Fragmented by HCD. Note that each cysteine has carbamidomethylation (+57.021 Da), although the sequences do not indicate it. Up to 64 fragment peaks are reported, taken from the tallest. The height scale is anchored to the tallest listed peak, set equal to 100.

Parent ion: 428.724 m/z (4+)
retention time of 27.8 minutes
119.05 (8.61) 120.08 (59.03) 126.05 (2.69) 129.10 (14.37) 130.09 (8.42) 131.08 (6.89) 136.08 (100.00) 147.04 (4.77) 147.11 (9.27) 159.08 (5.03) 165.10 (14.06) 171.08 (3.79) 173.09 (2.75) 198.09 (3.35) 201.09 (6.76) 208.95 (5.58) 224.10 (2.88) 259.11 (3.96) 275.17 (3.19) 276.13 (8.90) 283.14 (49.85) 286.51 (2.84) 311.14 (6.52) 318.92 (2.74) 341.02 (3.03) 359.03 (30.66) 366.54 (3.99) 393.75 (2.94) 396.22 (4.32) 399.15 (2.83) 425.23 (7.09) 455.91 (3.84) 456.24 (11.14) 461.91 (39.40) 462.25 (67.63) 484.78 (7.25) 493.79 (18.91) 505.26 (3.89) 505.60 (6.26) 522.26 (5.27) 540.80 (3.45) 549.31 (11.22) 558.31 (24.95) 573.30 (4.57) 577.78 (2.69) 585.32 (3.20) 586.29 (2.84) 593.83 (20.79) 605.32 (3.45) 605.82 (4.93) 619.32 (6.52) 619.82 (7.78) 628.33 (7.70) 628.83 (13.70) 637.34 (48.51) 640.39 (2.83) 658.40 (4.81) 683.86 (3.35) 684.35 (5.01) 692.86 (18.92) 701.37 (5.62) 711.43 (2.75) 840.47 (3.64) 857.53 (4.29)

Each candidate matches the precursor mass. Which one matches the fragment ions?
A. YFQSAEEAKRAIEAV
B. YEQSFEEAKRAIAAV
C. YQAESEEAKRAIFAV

A, namely YFQSAEEAKRAIEAV. b and y ions matched in the spectrum: 12 for A, 0 for B and 0 for C.

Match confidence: 90%
Peak identities: y6 at 658.40; y7 2+ at 393.75; y8 at 857.53; y8 3+ at 286.51; y9 2+ at 493.79; y10 2+ at 558.31; y11 2+ at 593.83; y11 3+ at 396.22; y12 2+ at 637.34; y12 3+ at 425.23; y13 2+ at 701.37; b2 at 311.14; y6-H2O at 640.39; y9-H2O 2+ at 484.78; y10-H2O 2+ at 549.31; y11-NH3 2+ at 585.32; y12-H2O 2+ at 628.33; y12-NH3 2+ at 628.83; y13-NH3 2+ at 692.86; a2 at 283.14; SA-CO internal at 131.08; SA internal at 159.08; AE-CO internal at 173.09; AE internal at 201.09; immonium F at 120.08; immonium Y at 136.08